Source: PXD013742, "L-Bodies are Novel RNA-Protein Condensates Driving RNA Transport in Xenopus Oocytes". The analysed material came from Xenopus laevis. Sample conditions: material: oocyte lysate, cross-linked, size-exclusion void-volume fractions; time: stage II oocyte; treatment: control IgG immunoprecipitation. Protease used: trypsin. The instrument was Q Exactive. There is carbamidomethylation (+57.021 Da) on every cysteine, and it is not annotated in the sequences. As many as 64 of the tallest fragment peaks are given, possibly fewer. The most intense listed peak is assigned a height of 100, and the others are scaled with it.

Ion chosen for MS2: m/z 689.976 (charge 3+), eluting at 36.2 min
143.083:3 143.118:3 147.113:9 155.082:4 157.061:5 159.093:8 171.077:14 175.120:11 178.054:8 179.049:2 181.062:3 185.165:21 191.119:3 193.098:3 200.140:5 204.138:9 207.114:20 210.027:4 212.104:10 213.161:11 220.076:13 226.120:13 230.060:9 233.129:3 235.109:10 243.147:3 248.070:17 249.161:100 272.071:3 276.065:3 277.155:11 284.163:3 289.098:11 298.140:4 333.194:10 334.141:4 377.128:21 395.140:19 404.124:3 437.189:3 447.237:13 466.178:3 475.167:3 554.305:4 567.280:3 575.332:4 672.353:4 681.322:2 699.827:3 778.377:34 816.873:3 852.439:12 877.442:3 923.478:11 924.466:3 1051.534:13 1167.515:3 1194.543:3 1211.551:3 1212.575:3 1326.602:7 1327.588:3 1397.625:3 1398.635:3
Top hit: YICSFADCGAAYNKNWK (confidence 0.99)
Modifications: only the fixed ones | Molecular formula: C92H130N24O27S2 | Monoisotopic mass: 2066.8979 Da | Share of listed intensity explained: 49% | Bonds covered: 11 of 16 | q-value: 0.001 | Precursor neutral mass: 2066.906 Da | Order not fixed by the main ion series: Y1-I2, S4-F5, D7-C8, G9-A10, Y12-N13
Matched peaks:
m/z 147.113: y1
m/z 159.093: W immonium
m/z 249.161: a2
m/z 277.155: b2
m/z 289.098: internal CGA
m/z 333.194: y2
m/z 334.141: internal FAD
m/z 377.128: internal CSF-H2O
m/z 395.140: internal CSF
m/z 404.124: internal ADCG
m/z 437.189: b3
m/z 447.237: y3
m/z 466.178: internal CSFA
m/z 575.332: y4
m/z 672.353: y5-NH3
m/z 852.439: y6
m/z 923.478: y7
m/z 1051.534: y9
m/z 1194.543: y10-NH3
m/z 1326.602: y11
m/z 1397.625: y12
m/z 1398.635: y12 M+1